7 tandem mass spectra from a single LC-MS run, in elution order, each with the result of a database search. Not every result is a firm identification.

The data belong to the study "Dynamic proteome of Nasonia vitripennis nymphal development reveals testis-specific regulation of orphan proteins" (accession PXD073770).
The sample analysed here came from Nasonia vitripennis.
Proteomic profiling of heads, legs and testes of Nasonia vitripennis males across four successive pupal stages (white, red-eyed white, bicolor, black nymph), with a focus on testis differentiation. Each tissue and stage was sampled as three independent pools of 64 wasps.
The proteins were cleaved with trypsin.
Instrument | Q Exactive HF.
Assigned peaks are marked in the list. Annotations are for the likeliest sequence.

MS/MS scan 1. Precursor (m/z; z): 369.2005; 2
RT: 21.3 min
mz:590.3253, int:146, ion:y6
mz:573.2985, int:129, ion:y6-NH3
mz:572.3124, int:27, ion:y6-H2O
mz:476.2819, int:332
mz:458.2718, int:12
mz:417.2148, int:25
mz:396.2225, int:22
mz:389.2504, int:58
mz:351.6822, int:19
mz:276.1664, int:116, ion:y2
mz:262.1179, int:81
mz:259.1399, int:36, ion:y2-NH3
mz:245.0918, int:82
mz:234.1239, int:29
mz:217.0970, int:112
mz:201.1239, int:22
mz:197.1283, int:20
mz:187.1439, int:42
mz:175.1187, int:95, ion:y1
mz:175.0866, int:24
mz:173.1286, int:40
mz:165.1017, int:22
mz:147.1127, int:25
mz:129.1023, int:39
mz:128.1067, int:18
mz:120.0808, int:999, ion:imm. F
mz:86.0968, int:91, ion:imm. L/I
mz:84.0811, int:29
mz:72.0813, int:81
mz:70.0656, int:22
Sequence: FLGSGTR 45%

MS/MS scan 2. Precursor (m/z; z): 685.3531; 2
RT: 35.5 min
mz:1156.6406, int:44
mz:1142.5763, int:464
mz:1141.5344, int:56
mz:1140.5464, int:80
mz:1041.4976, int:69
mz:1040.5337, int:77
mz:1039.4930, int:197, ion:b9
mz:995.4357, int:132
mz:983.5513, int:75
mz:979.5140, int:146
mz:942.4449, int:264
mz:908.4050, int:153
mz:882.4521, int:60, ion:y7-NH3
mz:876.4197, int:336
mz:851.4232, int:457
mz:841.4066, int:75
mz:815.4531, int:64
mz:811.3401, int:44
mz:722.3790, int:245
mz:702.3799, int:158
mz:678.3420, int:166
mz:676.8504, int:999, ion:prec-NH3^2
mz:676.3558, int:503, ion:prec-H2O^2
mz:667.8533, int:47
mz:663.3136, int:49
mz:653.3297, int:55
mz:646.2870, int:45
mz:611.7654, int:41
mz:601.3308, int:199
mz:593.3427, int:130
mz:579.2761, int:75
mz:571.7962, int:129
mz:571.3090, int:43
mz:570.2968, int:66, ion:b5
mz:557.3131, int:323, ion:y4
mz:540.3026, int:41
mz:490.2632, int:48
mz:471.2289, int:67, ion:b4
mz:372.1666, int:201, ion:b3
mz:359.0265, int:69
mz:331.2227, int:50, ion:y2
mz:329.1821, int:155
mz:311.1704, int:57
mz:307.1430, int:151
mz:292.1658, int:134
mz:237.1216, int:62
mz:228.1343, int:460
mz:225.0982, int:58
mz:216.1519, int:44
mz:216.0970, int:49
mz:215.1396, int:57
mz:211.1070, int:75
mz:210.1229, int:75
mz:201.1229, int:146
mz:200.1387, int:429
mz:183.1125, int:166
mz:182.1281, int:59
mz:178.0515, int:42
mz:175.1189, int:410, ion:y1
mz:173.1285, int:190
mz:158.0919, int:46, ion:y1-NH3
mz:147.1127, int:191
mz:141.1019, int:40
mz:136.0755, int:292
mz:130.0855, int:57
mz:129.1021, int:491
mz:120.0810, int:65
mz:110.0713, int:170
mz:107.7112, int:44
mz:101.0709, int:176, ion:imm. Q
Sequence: GWQVVQDPERR 50% / QVYKEEASFIR 25%
Different peptides fit this precursor.
Another precursor seems to contribute: LTNGPALTPSAAAGK (2+), giving y1 147.1127, b2 215.1396, b3 329.1821, y7 601.3308, y8 702.3799, y11 983.5513

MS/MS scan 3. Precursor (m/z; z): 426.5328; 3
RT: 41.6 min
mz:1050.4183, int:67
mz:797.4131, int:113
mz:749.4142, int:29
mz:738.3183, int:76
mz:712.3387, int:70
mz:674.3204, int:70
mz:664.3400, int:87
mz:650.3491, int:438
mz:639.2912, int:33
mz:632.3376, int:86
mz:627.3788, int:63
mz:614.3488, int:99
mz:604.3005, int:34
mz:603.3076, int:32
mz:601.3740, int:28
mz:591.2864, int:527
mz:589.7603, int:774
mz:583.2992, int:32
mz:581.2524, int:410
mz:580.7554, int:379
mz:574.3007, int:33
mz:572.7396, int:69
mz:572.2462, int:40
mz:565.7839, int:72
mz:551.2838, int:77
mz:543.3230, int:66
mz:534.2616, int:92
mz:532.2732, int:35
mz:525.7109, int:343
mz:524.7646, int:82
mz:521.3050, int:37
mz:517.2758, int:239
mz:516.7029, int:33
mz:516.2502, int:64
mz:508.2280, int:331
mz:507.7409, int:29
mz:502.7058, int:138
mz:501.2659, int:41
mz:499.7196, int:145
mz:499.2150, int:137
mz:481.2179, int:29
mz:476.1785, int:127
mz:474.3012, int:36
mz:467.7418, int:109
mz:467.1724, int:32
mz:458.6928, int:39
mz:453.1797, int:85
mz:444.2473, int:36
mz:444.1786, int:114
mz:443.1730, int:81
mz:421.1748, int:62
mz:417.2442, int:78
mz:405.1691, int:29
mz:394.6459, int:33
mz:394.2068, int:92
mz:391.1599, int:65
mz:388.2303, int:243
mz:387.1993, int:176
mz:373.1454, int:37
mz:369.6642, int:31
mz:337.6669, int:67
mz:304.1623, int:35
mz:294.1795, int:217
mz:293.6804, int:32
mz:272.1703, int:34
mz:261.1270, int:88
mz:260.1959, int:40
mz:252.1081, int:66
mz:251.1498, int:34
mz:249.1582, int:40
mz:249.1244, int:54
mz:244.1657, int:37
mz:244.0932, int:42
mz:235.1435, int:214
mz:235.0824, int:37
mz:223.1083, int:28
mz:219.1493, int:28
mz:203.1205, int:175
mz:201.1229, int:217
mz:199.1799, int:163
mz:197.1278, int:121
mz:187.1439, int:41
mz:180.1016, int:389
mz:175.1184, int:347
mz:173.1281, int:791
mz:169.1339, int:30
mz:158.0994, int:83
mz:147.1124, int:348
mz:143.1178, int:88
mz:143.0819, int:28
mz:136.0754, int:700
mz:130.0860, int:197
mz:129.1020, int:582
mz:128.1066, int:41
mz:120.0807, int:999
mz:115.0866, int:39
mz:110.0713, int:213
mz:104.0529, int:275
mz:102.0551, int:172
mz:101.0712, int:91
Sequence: no peptide assigned

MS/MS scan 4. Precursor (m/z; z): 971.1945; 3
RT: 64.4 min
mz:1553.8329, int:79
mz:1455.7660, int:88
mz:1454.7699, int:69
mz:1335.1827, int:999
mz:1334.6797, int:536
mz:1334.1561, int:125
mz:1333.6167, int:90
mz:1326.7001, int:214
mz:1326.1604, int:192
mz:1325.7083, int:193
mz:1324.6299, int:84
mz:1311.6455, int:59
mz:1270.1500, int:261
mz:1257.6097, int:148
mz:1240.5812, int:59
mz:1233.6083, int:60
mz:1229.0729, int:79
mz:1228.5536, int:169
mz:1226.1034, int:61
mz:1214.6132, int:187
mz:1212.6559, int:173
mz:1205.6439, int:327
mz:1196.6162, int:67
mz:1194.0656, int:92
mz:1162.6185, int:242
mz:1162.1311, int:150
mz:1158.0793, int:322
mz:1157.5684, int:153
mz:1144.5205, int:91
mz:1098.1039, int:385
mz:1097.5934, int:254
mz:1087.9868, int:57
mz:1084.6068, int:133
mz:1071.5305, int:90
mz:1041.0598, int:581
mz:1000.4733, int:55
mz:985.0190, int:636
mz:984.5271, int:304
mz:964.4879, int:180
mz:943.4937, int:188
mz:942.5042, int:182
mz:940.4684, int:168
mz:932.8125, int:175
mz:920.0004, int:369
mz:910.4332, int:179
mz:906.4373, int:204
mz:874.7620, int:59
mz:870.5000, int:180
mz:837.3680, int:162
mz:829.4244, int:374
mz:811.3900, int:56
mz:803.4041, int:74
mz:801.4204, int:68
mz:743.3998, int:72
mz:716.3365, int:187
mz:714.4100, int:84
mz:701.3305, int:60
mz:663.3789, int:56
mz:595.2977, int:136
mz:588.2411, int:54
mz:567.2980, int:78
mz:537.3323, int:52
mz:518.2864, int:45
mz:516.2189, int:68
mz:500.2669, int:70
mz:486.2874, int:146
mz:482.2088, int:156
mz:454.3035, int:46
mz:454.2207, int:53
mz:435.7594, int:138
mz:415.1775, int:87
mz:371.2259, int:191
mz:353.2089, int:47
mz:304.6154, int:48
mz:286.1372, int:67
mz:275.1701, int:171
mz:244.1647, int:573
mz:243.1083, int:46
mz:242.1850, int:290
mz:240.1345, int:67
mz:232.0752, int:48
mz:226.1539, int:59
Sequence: unidentified
Some peaks fit a peptide that may have been co-isolated: IKEESEIIEGEVVEIQVDRPVSGVGAK (3+), giving b2 242.1850, y3 275.1701, b3 371.2259, y8 714.4100, b7 829.4244, y11 1084.6068, b13 1455.7660

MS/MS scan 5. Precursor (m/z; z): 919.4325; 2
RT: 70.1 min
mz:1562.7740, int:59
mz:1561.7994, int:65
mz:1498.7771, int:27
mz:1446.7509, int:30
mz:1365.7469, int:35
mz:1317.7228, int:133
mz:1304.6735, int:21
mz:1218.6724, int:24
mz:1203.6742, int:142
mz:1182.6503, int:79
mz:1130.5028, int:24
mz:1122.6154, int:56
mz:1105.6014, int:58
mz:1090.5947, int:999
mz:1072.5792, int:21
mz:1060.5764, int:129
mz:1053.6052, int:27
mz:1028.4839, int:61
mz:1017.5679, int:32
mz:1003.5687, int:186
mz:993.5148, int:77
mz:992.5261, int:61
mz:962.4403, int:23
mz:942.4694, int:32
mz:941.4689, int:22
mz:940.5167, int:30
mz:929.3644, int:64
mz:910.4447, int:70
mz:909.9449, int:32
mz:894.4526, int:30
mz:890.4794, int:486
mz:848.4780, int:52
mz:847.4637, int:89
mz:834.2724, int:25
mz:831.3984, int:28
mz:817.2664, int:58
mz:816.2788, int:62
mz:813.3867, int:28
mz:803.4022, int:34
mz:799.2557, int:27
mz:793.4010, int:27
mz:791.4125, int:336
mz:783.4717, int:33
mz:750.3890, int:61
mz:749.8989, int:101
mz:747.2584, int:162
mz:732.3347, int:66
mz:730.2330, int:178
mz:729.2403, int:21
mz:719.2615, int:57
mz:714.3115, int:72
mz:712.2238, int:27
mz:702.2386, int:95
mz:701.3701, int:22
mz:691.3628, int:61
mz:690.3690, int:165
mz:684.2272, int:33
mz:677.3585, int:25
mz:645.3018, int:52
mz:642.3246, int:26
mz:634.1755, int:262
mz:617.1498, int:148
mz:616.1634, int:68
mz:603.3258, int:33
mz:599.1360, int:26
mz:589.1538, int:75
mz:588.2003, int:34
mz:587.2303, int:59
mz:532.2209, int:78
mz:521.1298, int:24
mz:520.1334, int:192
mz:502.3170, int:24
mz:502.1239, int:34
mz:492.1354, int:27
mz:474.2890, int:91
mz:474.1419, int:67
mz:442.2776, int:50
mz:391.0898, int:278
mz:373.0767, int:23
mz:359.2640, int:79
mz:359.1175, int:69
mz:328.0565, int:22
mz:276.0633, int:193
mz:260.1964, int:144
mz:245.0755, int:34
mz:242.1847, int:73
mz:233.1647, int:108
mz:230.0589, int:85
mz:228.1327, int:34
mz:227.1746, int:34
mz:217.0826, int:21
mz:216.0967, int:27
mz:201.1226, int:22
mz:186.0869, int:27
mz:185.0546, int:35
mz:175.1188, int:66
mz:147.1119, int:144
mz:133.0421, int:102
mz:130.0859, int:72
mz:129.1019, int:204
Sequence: not identified

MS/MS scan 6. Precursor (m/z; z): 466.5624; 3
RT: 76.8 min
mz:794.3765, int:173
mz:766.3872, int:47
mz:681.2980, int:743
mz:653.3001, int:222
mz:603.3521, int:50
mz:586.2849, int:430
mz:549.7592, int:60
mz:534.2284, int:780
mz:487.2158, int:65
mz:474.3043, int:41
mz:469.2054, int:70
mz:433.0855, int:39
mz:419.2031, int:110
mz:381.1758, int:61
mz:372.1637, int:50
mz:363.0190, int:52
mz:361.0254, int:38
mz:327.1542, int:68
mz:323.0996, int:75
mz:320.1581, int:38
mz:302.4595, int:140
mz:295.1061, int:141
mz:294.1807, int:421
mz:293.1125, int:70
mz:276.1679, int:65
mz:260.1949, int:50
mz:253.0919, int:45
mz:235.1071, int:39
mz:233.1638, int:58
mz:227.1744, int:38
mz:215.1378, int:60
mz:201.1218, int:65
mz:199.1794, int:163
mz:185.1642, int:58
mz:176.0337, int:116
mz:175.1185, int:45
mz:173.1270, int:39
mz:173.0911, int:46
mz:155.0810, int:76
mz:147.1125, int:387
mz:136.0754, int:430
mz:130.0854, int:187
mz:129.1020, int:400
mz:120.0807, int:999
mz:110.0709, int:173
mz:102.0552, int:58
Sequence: unknown

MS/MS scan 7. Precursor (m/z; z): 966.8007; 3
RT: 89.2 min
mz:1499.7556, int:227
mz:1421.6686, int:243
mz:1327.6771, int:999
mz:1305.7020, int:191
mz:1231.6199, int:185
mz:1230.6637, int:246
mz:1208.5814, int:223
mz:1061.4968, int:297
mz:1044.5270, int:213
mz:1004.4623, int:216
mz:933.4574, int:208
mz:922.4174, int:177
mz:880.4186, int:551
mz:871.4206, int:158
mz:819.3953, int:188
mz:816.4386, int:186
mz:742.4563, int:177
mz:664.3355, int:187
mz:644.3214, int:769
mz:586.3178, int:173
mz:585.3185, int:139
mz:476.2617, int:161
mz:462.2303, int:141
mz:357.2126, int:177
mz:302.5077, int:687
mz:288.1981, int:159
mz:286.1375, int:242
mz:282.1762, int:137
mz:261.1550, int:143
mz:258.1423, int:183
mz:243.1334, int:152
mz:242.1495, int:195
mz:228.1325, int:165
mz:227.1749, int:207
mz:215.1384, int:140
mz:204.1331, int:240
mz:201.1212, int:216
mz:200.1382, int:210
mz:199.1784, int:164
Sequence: none found